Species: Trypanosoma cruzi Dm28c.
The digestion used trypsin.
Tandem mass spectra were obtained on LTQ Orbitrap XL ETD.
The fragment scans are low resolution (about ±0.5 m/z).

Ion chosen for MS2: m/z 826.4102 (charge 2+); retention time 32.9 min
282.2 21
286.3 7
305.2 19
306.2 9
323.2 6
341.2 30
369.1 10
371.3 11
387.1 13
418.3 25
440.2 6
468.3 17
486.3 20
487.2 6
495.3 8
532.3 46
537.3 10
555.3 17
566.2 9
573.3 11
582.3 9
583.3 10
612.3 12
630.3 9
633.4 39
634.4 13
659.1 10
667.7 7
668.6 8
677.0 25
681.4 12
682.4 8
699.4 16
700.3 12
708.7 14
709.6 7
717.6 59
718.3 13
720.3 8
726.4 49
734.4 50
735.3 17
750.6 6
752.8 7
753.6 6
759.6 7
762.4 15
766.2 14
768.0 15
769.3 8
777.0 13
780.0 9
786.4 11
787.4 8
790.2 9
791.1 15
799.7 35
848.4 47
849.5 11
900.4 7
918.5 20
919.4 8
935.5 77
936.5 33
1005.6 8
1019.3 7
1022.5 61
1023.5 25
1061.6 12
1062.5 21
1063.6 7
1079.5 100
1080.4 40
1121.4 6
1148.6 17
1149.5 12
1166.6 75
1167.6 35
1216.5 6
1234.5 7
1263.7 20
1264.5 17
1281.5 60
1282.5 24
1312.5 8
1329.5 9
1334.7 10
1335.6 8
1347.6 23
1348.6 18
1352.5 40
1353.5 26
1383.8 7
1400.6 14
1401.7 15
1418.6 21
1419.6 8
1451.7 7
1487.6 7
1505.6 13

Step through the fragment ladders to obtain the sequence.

Since the precursor at m/z 826.4102 has charge 2+, its neutral mass is 1650.806 Da.

y ions: C-terminus first, starting mass water plus a proton (19.018):
y? 305.2: +286.2 = residues not identified by this step
y? 418.3: +113.1 = L/I
y? 532.3: +114.0 = N
y? 633.4: +101.1 = T
y? 734.4: +101.0 = T
y? 848.4: +114.0 = N
y? 935.5: +87.1 = S
y? 1022.5: +87.0 = S
y? 1079.5: +57.0 = G
y? 1166.6: +87.1 = S
y? 1281.5: +114.9 = D
y? 1352.5: +71.0 = A
y? 1451.7: +99.2 = V
Step from the last y ion to MH+: 200.1 = perhaps A + E, or L/I + S, or T + V (order unknown)

b series, N-terminal residue first, counted from a proton (1.007):
b? 371.3: +370.3 = residues not identified by this step
b? 486.3: +115.0 = D
b? 573.3: +87.0 = S
b? 630.3: +57.0 = G
b? 918.5: +288.2 = perhaps C(+57.02) + K/Q (order unknown)
b? 1019.3: +100.8 = T
b? 1234.5: +215.2 = perhaps K/Q + S, or N + T (order unknown)
b? 1347.6: +113.1 = L/I
b? 1418.6: +71.0 = A
b? 1505.6: +87.0 = S
From the end of the b ladder to the whole peptide (MH+, less water): 128.2 = K/Q

That gives {200.1}VADSGSSNTTNLAS(K/Q); these steps do not settle the rest. L = Leu or Ile.

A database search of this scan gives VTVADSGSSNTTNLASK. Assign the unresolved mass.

The gap of 200.1 is VT, calculated 200.116.
Peptide mass: 1650.806 Da (calculated).

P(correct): 0.99
Annotation: y11 = 1079.5; y9 = 935.5; y12 = 1166.6; y10 = 1022.5; y13 = 1281.5; y7 = 734.4; y15^2 = 726.4; y8 = 848.4; y5 = 532.3; y14 = 1352.5; y11 isotope = 1080.4; y6 = 633.4; y12 isotope = 1167.6; y9 isotope = 936.5; y14 isotope = 1353.5; y4 = 418.3; y14^2 = 677.0; y10 isotope = 1023.5; y13 isotope = 1282.5; b14 = 1347.6; b3-H2O = 282.2; b15 = 1418.6; b5 = 486.3; b10 = 918.5; y3 = 305.2; b14 isotope = 1348.6; y12-H2O = 1148.6; b6-H2O = 555.3; y7 isotope = 735.3; b5-H2O or y9^2 = 468.3; b15-NH3 = 1401.7; b15-H2O = 1400.6; y16^2 = 777.0; b16 = 1505.6; y6 isotope = 634.4; b7-H2O = 612.3; y8 isotope = 849.5; b9-H2O = 786.4; b4 = 371.3; b6 = 573.3; b7 = 630.3; y10-NH3 = 1005.6; b15 isotope = 1419.6; b10 isotope = 919.4; y15 = 1451.7; b11 = 1019.3; b16-H2O = 1487.6; b10-H2O = 900.4; b13 = 1234.5; b5 isotope = 487.2; b13-H2O = 1216.5